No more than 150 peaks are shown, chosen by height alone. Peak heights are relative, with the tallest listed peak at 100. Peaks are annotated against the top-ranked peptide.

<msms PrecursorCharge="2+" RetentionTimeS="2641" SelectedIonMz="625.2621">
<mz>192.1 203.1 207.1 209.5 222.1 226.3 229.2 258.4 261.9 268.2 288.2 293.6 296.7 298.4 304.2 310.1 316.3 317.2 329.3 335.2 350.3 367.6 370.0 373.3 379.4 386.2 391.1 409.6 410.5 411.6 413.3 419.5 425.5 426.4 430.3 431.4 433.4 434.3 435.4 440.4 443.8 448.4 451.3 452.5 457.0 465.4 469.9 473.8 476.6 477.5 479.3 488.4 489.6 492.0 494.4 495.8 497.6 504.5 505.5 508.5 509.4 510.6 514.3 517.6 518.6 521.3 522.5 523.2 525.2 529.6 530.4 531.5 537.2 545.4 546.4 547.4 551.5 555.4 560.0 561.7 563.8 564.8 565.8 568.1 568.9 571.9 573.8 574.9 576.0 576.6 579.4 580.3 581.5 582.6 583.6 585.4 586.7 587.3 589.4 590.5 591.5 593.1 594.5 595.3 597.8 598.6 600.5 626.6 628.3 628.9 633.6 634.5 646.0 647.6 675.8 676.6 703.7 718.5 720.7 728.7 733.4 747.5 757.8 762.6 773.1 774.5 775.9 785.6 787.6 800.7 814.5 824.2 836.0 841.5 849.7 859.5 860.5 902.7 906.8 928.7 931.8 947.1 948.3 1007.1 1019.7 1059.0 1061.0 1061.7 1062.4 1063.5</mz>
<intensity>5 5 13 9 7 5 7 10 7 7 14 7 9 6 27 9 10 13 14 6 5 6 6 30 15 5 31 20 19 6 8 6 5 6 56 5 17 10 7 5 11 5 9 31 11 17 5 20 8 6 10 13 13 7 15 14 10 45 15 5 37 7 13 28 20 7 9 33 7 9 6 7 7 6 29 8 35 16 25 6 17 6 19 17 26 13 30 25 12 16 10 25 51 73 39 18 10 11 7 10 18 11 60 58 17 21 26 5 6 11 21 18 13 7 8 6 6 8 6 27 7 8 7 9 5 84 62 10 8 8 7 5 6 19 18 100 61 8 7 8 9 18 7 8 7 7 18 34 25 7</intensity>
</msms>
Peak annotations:
y3 433.4
y4 504.5
y6 762.6
y7 859.5
y7++ 430.3
y9 1061.7
b4 391.1
b5 488.4
b4-H2O 373.3
b3 or y2 304.2
y4 13C 505.5
y7 13C 860.5
Interpretation: TSDSPEEAEER
ID confidence: confident
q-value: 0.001
Measured neutral mass: 1248.510 Da

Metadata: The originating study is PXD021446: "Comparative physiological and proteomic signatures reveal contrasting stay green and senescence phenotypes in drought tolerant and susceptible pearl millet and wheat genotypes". The study's record names Triticum aestivum and [Pennisetum] glaucum subsp. monodii. Experimental condition: extract: total protein, SDS-PAGE pre-fractionated, in-gel tryptic digest. The enzyme used for digestion was trypsin. Run on LTQ Orbitrap Elite, fragmented with CID. Fragment tolerance: 0.5 m/z.